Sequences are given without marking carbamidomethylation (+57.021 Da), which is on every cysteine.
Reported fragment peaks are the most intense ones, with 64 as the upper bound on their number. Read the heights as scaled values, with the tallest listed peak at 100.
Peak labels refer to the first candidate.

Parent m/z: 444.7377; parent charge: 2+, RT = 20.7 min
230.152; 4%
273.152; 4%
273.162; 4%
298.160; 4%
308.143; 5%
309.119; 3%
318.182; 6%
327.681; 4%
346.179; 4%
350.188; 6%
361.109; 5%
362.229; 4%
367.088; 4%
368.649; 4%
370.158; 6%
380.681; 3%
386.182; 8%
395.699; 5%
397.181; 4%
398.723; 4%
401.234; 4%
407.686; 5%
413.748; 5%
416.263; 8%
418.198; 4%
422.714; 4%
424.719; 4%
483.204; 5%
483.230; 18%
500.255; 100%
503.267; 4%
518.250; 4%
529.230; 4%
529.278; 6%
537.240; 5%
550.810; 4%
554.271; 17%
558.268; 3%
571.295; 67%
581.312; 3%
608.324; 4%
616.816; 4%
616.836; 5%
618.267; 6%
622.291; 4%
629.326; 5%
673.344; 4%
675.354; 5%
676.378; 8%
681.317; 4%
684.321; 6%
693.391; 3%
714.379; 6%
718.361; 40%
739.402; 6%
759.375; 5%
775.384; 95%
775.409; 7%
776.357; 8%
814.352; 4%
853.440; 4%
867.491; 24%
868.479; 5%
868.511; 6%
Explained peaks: {"318.182": "b3", "386.182": "y3-NH3", "397.181": "internal-APNN", "483.230": "y4-NH3", "500.255": "y4", "554.271": "y5-NH3", "571.295": "y5", "718.361": "y6", "775.384": "y7"}
Best hit: IGFAPNNR, secure
Modified residues: none | Chemical formula: C39H61N13O11 | Calculated monoisotopic mass: 887.4613 Da | Matched intensity: 56% | Cleavages seen: 4 of 7 | Source protein: DNA primase (dnaG, A0A0H3CCD7) | Residues: 154-161 | Taxon: Caulobacter vibrioides | Measured neutral mass: 887.461 Da | Residues the ladder does not order: P5-R8

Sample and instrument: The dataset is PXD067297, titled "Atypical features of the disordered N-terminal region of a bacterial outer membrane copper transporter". The sample was prepared from Caulobacter vibrioides NA1000. Sample details: strain: NA1000; medium: PYE. Proteolysis was carried out with trypsin. Tandem mass spectra were obtained on timsTOF Pro.